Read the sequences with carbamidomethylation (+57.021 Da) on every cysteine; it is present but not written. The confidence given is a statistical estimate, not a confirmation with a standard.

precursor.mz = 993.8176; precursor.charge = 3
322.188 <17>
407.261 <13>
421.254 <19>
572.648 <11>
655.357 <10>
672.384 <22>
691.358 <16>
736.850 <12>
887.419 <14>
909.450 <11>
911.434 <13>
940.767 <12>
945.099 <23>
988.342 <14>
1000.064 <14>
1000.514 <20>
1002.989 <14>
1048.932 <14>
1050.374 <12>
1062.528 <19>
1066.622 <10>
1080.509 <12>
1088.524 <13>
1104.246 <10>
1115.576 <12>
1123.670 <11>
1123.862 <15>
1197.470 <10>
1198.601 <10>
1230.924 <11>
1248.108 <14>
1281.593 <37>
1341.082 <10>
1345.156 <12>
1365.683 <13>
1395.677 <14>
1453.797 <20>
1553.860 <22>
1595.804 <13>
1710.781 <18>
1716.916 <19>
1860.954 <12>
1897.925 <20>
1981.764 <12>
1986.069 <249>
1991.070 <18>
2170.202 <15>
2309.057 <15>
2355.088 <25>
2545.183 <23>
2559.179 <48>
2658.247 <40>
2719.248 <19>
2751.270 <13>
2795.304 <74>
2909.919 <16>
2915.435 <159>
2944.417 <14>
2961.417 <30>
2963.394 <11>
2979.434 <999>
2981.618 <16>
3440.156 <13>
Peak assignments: 407.261: y(3) +FLK, 672.384: y(5) +QH, 2355.088: y(19), 2559.179: y(21) +GF, 2658.247: y(22) +V, 2795.304: y(23) +H, 322.188: b(3) +ALH, 421.254: b(4) +V, 1281.593: b(11), 655.357: y(5)-17, 2979.434: precursor
Peptide: ALHVGFDHFEQLLSGAHWM(ox)DQHFLK [very likely]
Calculated mass: 2978.4286 Da | Mass error: +0.8 ppm | Source protein: Glucose-6-phosphate isomerase (Gpi, P06745) | Location: 285-309 | Measured neutral mass: 2978.431 Da | Termini: one end was not made by the enzyme | Residues the ladder does not order: A1-L2, G5-F6, D7-Q11, L12-D20, Q21-H22, F23-K25

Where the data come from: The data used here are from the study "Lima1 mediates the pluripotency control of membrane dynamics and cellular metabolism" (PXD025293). Sample from Mus musculus. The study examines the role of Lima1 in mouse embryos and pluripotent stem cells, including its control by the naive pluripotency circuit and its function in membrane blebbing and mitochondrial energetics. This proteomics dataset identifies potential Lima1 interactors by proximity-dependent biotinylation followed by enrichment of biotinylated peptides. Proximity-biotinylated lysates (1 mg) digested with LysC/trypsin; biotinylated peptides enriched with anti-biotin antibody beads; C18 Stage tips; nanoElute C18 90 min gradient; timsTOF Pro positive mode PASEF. The sample: treatment: proximity-dependent biotinylation of Lima1 interactors; extract: anti-biotin antibody enrichment of biotinylated peptides. Peptides were produced with trypsin as the protease. Mass spectrometer: timsTOF Pro. Where isotope peaks gave a fragment's charge, it was converted to its singly charged m/z.